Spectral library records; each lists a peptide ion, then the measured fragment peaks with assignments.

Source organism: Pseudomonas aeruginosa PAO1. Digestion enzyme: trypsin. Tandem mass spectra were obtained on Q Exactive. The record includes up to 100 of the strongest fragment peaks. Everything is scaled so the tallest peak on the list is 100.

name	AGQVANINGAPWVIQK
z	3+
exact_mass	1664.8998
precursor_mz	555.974
| ProductMz | Int. | Annotation |
| ---: | ---: | ---: |
| 155.081 | 5 |  |
| 156.076 | 13 |  |
| 159.092 | 3 | imm(W) |
| 169.060 | 4 |  |
| 169.096 | 3 |  |
| 171.112 | 5 |  |
| 172.071 | 5 |  |
| 175.118 | 8 |  |
| 183.112 | 13 |  |
| 186.087 | 32 |  |
| 195.087 | 5 |  |
| 200.103 | 3 |  |
| 200.139 | 18 |  |
| 201.123 | 4 |  |
| 212.066 | 4 |  |
| 212.103 | 6 |  |
| 228.134 | 16 |  |
| 229.129 | 4 | a3+ |
| 230.076 | 13 |  |
| 240.134 | 7 |  |
| 242.149 | 7 |  |
| 243.108 | 12 | internal NGA |
| 254.149 | 6 |  |
| 256.143 | 19 |  |
| 257.124 | 56 | b3+ |
| 257.160 | 14 | y2-H2O+ |
| 258.144 | 16 | y2-NH3+ |
| 271.174 | 3 |  |
| 275.171 | 18 | y2+ |
| 283.138 | 6 |  |
| 284.139 | 62 |  |
| 285.153 | 18 | internal GQV |
| 299.172 | 6 | internal QVA |
| 311.170 | 8 |  |
| 328.160 | 5 |  |
| 328.197 | 12 | a4+ |
| 344.155 | 6 |  |
| 354.215 | 4 |  |
| 356.191 | 20 | b4+ |
| 368.195 | 4 |  |
| 382.207 | 4 |  |
| 383.207 | 67 | internal PWV |
| 385.731 | 33 | y6++ |
| 388.254 | 28 | y3+ |
| 406.207 | 4 |  |
| 408.187 | 6 |  |
| 413.209 | 15 |  |
| 427.231 | 7 | b5+ |
| 468.297 | 4 |  |
| 470.234 | 7 |  |
| 479.225 | 7 |  |
| 487.326 | 23 | y4+ |
| 496.295 | 5 |  |
| 507.219 | 6 |  |
| 512.274 | 5 |  |
| 512.763 | 6 |  |
| 524.246 | 14 | b6-NH3+ |
| 541.273 | 5 | b6+ |
| 561.293 | 6 |  |
| 567.242 | 15 |  |
| 624.347 | 7 | internal PWVIQ |
| 637.336 | 6 | b7-NH3+ |
| 646.343 | 6 |  |
| 666.310 | 19 |  |
| 673.399 | 16 | y5+ |
| 677.354 | 5 |  |
| 692.305 | 5 |  |
| 765.383 | 6 |  |
| 770.453 | 100 | y6+ |
| 774.371 | 12 |  |
| 791.359 | 6 |  |
| 825.415 | 7 | b9+ |
| 887.446 | 13 |  |
| 898.516 | 7 | y8+ |
| 977.533 | 5 |  |
| 1012.548 | 6 | y9+ |
$$$$
Certainty: firm

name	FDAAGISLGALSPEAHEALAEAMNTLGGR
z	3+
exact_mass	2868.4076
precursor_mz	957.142
| ProductMz | Int. | Annotation |
| ---: | ---: | ---: |
| 157.134 | 6 | internal AL-CO |
| 159.091 | 6 |  |
| 171.113 | 5 | internal GI |
| 173.129 | 6 | internal IS-CO |
| 175.119 | 11 | y1+ |
| 183.112 | 5 | internal IS-H2O |
| 185.128 | 8 | internal AL |
| 187.087 | 8 |  |
| 199.107 | 7 | internal PE-CO |
| 201.086 | 5 | internal EA |
| 201.123 | 12 | internal IS |
| 227.103 | 7 | internal PE |
| 229.118 | 6 |  |
| 230.128 | 11 |  |
| 235.108 | 8 | a2+ |
| 242.150 | 5 | internal AGI |
| 244.166 | 34 |  |
| 245.078 | 6 |  |
| 258.123 | 29 |  |
| 258.147 | 12 | internal GIS |
| 263.103 | 86 | b2+ |
| 267.107 | 6 | internal HE |
| 285.192 | 8 |  |
| 289.161 | 29 | y3+ |
| 298.213 | 10 |  |
| 311.172 | 27 | internal NTL-H2O |
| 313.188 | 10 | internal AAGI |
| 315.130 | 42 | internal DAAG |
| 320.128 | 6 |  |
| 329.182 | 23 | internal NTL |
| 334.140 | 68 | b3+ |
| 344.145 | 7 |  |
| 359.172 | 7 |  |
| 359.242 | 8 |  |
| 391.159 | 9 |  |
| 416.194 | 7 |  |
| 417.176 | 11 |  |
| 428.211 | 11 |  |
| 434.205 | 12 | a5+ |
| 462.198 | 30 | b5+ |
| 473.241 | 13 |  |
| 486.233 | 7 |  |
| 529.285 | 11 |  |
| 530.265 | 8 |  |
| 531.216 | 9 |  |
| 547.290 | 23 | a6+ |
| 564.241 | 9 | internal PEAHE |
| 575.283 | 8 | b6+ |
| 617.338 | 7 | y6+ |
| 644.301 | 19 | b7-H2O+ |
| 735.863 | 9 |  |
| 748.375 | 30 | y7+ |
| 765.396 | 19 |  |
| 766.386 | 11 |  |
| 770.354 | 44 |  |
| 819.405 | 44 | y8+ |
| 820.422 | 11 |  |
| 875.408 | 8 | y17-NH3++ |
| 883.431 | 11 |  |
| 883.928 | 61 | y17++ |
| 884.427 | 80 | y17++ 13C |
| 918.437 | 8 | y18-H2O++ |
| 927.436 | 37 | y18++ |
| 948.458 | 29 | y9+ |
| 983.999 | 17 | y19++ |
| 984.484 | 21 |  |
| 1013.514 | 52 |  |
| 1019.496 | 78 | y10+ |
| 1020.485 | 42 |  |
| 1021.475 | 9 |  |
| 1039.504 | 11 | y21-NH3++ |
| 1048.024 | 49 | y21++ |
| 1048.516 | 100 |  |
| 1050.538 | 24 |  |
| 1051.543 | 24 |  |
| 1104.572 | 20 | y22++ |
| 1105.053 | 32 |  |
| 1126.598 | 18 |  |
| 1132.589 | 55 | y11+ |
| 1139.536 | 10 |  |
| 1148.076 | 94 | y23++ |
| 1196.605 | 23 |  |
| 1197.605 | 50 |  |
| 1203.609 | 51 | y12+ |
| 1204.614 | 53 | y24++ |
| 1233.135 | 13 | y25++ |
| 1233.618 | 27 |  |
| 1297.687 | 10 |  |
| 1332.670 | 42 | y13+ |
| 1469.716 | 45 | y14+ |
| 1540.755 | 25 | y15+ |
| 1541.720 | 37 |  |
| 1542.760 | 11 |  |
| 1766.859 | 57 | y17+ |
| 1767.838 | 55 |  |
| 1853.869 | 26 | y18+ |
$$$$
Certainty: firm

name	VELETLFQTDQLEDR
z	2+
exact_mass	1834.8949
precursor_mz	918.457
| ProductMz | Int. | Annotation |
| ---: | ---: | ---: |
| 169.133 | 14 |  |
| 175.119 | 33 | y1+ |
| 201.123 | 20 | a2+ |
| 229.118 | 64 | b2+ |
| 243.134 | 19 | internal EL |
| 660.343 | 28 |  |
| 876.390 | 25 |  |
| 1004.462 | 31 | y8+ |
| 1151.529 | 100 | y9+ |
| 1365.672 | 57 | y11+ |
| 1406.605 | 29 |  |
$$$$
Certainty: firm